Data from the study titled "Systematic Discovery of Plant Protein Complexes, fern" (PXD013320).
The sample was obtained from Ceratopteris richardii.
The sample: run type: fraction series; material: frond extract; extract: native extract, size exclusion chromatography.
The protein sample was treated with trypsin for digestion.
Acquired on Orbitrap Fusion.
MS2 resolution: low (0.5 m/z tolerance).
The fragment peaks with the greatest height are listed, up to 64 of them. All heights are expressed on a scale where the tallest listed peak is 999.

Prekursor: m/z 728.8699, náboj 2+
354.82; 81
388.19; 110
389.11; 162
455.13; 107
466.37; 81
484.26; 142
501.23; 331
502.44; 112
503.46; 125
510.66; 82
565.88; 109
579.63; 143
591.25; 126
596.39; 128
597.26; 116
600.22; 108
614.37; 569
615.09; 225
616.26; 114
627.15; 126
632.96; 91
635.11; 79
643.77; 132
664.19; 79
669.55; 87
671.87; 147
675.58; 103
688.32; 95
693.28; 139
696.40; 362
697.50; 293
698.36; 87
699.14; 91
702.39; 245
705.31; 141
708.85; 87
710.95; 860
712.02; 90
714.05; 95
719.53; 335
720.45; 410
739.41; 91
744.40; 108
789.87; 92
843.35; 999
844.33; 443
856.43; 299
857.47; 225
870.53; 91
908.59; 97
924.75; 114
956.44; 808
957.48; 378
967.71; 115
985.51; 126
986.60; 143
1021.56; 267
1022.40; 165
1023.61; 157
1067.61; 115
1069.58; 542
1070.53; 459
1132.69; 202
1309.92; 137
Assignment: SSNVLLFDDFTAK, probability 90%
Modifications: none; Share of listed intensity explained: 44%; Bonds covered: 5 of 12; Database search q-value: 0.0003; Source protein: Protein kinase domain-containing protein (KP509_29G081700, A0A8T2RA80); Protein's organism: Ceratopteris richardii; Order not fixed by the main ion series: S1-V4, F10-K13
Peaks accounted for: 843.35 y7, 956.44 y8, 614.37 b6, 1069.58 y9, 1070.53 y9 13C, 844.33 y7 13C, 957.48 y8 13C, 696.40 y6, 719.53 precursor-H2O^2+, 501.23 b5, 484.26 b5-NH3, 596.39 b6-H2O, 388.19 b4, 744.40 b7-NH3, 466.37 y4